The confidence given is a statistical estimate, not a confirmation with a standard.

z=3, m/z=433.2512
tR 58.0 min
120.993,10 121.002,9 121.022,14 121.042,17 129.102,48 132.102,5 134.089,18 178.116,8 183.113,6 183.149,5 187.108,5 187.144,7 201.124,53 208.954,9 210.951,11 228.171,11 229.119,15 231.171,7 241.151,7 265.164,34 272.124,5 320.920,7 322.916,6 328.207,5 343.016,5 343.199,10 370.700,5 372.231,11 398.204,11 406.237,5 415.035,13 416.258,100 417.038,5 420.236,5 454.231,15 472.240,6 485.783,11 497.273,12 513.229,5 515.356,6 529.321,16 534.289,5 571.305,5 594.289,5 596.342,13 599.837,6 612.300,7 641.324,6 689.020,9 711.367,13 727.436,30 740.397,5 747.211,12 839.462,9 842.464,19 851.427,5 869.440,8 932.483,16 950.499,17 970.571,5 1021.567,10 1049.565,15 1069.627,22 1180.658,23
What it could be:
- VEVKDPDGKVVL (confidence 99%)
Modified residues: none
Molecular formula: C58H100N14O19
Theoretical neutral mass: 1296.7289 Da
Precursor error: +2.2 ppm
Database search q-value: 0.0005
From protein: Transmembrane emp24 domain-containing protein 4 (TMED4, Q7Z7H5)
Measured neutral mass: 1296.732 Da
Order not fixed by the main ion series: P6-D7, G8-V10
Peak labels: 132.102 = y1; 231.171 = y2; 515.356 = y5; 727.436 = y7; 842.464 = y8; 485.783 = y9 2+; 1069.627 = y10; 599.837 = y11 2+; 229.119 = b2; 571.305 = b5; 534.289 = b10 2+; 1180.658 = y11-H2O; 950.499 = b9-H2O; 1049.565 = b10-H2O; 201.124 = a2; 343.199 = internal-VKD; 398.204 = internal-PDGK; 472.240 = internal-EVKD; 497.273 = internal-PDGKV; 596.342 = internal-PDGKVV

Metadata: The analysed material came from Homo sapiens. Sample details: material: primary tumor tissue (colon); clinical group: colorectal adenocarcinoma; extract: HLA class I peptides (W6/32 immunoprecipitation). Protease: none. Instrument for these spectra: Orbitrap Ascend.